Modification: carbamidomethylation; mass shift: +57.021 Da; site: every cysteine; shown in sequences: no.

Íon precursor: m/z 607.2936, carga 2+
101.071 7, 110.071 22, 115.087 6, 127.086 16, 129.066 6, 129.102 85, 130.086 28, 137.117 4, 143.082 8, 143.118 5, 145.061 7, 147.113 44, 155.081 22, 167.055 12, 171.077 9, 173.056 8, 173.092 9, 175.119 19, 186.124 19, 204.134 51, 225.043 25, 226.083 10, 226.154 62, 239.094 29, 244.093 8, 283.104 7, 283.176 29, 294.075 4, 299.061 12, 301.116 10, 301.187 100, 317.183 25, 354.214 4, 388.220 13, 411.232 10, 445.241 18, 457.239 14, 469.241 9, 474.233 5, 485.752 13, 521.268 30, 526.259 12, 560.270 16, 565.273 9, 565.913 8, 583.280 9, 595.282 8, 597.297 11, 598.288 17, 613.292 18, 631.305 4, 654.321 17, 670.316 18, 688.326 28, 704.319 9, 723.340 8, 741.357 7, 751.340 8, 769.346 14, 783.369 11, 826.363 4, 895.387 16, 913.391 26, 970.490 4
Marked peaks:
- 147.113: y(1) +K
- 204.134: y(2) +G
- 301.187: y(3) +P
- 388.220: y(4) +S
- 445.241: y(5) +G
- 560.270: y(6) +D
- 631.305: y(7) +A
- 688.326: y(8) +G
- 457.239: y(10)^2 +PK
- 970.490: y(11) +G
- 485.752: y(11)^2
- 521.268: y(12)^2 +A
- 173.056: b(2) +GD
- 244.093: b(3) +A
- 301.116: b(4) +G
- 526.259: b(6) +PK
- 583.280: b(7) +G
- 654.321: b(8) +A
- 769.346: b(9) +D
- 826.363: b(10) +G
- 913.391: b(11) +S
- 129.102: y(1)-H2O
- 130.086: y(1)-NH3
- 186.124: y(2)-H2O
- 283.176: y(3)-H2O
- 613.292: y(7)-H2O
- 670.316: y(8)-H2O
- 226.083: b(3)-H2O
- 283.104: b(4)-H2O
- 565.273: b(7)-H2O
- 751.340: b(9)-H2O
- 895.387: b(11)-H2O
- 145.061: a(2)
- 741.357: a(9)
- 598.288: parent-H2O^2
- 101.071: AG-CO internal
- 127.086: GP-CO internal
- 129.066: AG internal
- 155.081: GP internal
- 226.154: PK internal
- 354.214: AGPK internal
- 469.241: PKGAD internal
Leading candidate: GDAGPKGADGSPGK [high, 99%]
Chemical formula: C49H80N16O20 | Precursor error: -0.7 ppm | Share of listed intensity explained: 77% | Bond coverage: 11 of 13 | Precursor neutral mass: 1212.573 Da | Stretches of unproven order: G1-D2, P5-K6

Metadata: Sampled organism(s): Homo sapiens. Sample details: material: breast tumour tissue (FFPE) spiked with super-SILAC mix. Digestion enzyme: trypsin. Fragmentation was carried out by HCD.